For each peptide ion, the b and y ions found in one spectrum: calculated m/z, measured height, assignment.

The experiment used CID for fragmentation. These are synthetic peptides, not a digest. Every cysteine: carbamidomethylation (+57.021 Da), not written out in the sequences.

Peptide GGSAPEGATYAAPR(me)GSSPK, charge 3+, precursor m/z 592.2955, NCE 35
209.618[2] [y4++] 273.119[4] [b4] 574.807[2] [y11++] 638.836[3] [y13++] 703.357[2] [y14++] 751.884[100] [y15++] 787.402[2] [y16++]

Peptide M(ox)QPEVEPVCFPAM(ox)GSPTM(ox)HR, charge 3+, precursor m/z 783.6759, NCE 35
276.101[6] [b2] 558.750[4] [y10++] 560.261[1] [y4] 601.265[1] [b5] 632.284[2] [y11++] 657.314[2] [y5] 712.299[2] [y12++] 730.308[4] [b6] 744.346[1] [y6] 761.834[5] [y13++]
801.367[2] [y7] 810.360[5] [y14++] 874.881[6] [y15++] 924.416[3] [y16++] 988.937[3] [y17++] 1037.463[100] [y18++] 1101.492[2] [y19++] 1116.492[2] [y10] 1233.528[1] [b10]

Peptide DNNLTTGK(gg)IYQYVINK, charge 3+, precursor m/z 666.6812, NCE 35
230.077[15] [b2] 261.156[7] [y2] 344.120[14] [b3] 374.240[18] [y3] 382.719[2] [y6++] 457.204[27] [b4] 464.250[21] [y7++] 473.308[15] [y4] 479.733[3] [b8++] 520.792[9] [y8++]
536.275[10] [b9++] 558.252[7] [b5] 617.807[7] [b10++] 636.372[38] [y5] 641.861[13] [y9++] 670.372[1] [y10++] 681.836[5] [b11++] 720.896[26] [y11++] 763.368[11] [b12++] 764.430[37] [y6]
771.420[100] [y12++] 812.902[4] [b13++] 827.962[15] [y13++] 869.444[9] [b14++] 884.983[31] [y14++] 926.465[3] [b15++] 927.493[41] [y7] 942.005[3] [y15++] 958.459[6] [b8] 1040.578[6] [y8]
1071.543[10] [b9] 1234.606[2] [b10]

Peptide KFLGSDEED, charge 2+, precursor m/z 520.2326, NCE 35
263.087[10] [y2] 276.171[13] [b2] 389.255[52] [b3] 392.130[4] [y3] 446.276[10] [b4] 453.714[30] [b8++] 507.157[19] [y4] 533.308[27] [b5] 594.189[6] [y5] 648.335[14] [b6]
651.210[48] [y6] 764.294[21] [y7] 777.378[45] [b7] 906.420[100] [b8] 911.363[1] [y8]

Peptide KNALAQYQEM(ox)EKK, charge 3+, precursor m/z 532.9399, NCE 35
275.208[20] [y2] 276.147[5] [y4++] 313.685[2] [b6++] 314.182[11] [b3] 340.668[1] [y5++] 395.216[4] [b7++] 404.250[4] [y3] 427.266[12] [b4] 459.246[2] [b8++] 486.229[10] [y7++]
498.303[9] [b5] 523.767[4] [b9++] 550.258[2] [y8++] 551.286[7] [y4] 585.777[28] [y9++] 597.285[3] [b10++] 626.362[22] [b6] 642.319[100] [y10++] 661.806[14] [b11++] 677.837[17] [y11++]
680.328[15] [y5] 725.853[13] [b12++] 734.859[7] [y12++] 789.425[5] [b7] 808.387[8] [y6] 917.484[2] [b8] 971.450[4] [y7] 1046.526[2] [b9] 1322.604[1] [b11]

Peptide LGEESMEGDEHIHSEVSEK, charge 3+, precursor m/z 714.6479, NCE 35
300.155[5] [b3] 363.187[3] [y3] 408.198[2] [y7++] 429.198[8] [b4] 462.256[3] [y4] 464.740[2] [y8++] 516.230[3] [b5] 533.270[5] [y9++] 591.298[3] [y5] 597.791[22] [y10++]
607.735[3] [b11++] 647.271[6] [b6] 655.305[7] [y11++] 664.277[3] [b12++] 678.330[10] [y6] 683.815[61] [y12++] 732.807[2] [b13++] 748.337[42] [y13++] 776.313[5] [b7] 813.857[55] [y14++]
815.389[20] [y7] 833.335[2] [b8] 840.844[4] [b15++] 857.373[100] [y15++] 890.378[3] [b16++] 921.894[60] [y16++] 928.473[3] [y8] 933.894[3] [b17++] 948.362[7] [b9] 986.415[29] [y17++]
998.415[5] [b18++] 1014.926[61] [y18++] 1194.575[1] [y10] 1214.463[1] [b11]

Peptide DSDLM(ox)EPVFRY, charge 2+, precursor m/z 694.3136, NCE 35
318.093[16] [b3] 338.182[50] [y2] 431.177[11] [b4] 479.229[5] [y7++] 485.251[35] [y3] 535.771[11] [y8++] 578.213[29] [b5] 584.319[6] [y4] 593.284[17] [y9++] 603.777[100] [b10++]
636.800[3] [y10++] 681.372[81] [y5] 707.255[26] [b6] 804.308[2] [b7] 810.414[60] [y6] 903.376[23] [b8] 957.450[52] [y7] 1050.445[46] [b9] 1070.534[7] [y8] 1185.561[2] [y9]
1206.546[4] [b10]

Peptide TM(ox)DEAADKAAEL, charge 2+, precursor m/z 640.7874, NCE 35
249.090[5] [b2] 261.145[6] [y2] 332.182[3] [y3] 364.117[4] [b3] 403.219[1] [y4] 475.200[5] [b9++] 493.160[10] [b4] 510.719[10] [b10++] 516.746[2] [y10++] 531.314[10] [y5]
564.197[10] [b5] 575.240[100] [b11++] 590.264[2] [y11++] 646.341[3] [y6] 717.378[14] [y7] 750.261[16] [b7] 788.415[14] [y8] 878.356[6] [b8] 917.457[4] [y9] 949.393[13] [b9]
1020.430[46] [b10] 1032.484[21] [y10] 1149.473[6] [b11]

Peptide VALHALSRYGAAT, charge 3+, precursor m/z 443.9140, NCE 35
171.113[3] [b2] 424.759[2] [b8++] 534.801[2] [b10++] 570.320[18] [b11++] 580.315[12] [y11++] 605.838[100] [b12++] 615.833[6] [y12++]

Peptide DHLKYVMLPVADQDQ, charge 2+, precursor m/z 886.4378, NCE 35
366.177[3] [b3] 390.162[3] [y3] 494.272[2] [b4] 505.189[4] [y4] 576.226[8] [y5] 598.828[1] [b10++] 634.347[2] [b11++] 657.336[2] [b5] 675.294[2] [y6] 691.860[3] [b12++]
755.890[9] [b13++] 756.404[18] [b6] 760.395[3] [y13++] 772.347[100] [y7] 813.403[37] [b14++] 828.924[6] [y14++] 1000.528[99] [b8] 1016.472[9] [y9] 1097.581[3] [b9] 1115.540[3] [y10]
1196.650[15] [b10] 1267.687[12] [b11] 1278.604[2] [y11] 1382.714[9] [b12] 1406.698[3] [y12] 1510.772[2] [b13] 1519.782[3] [y13]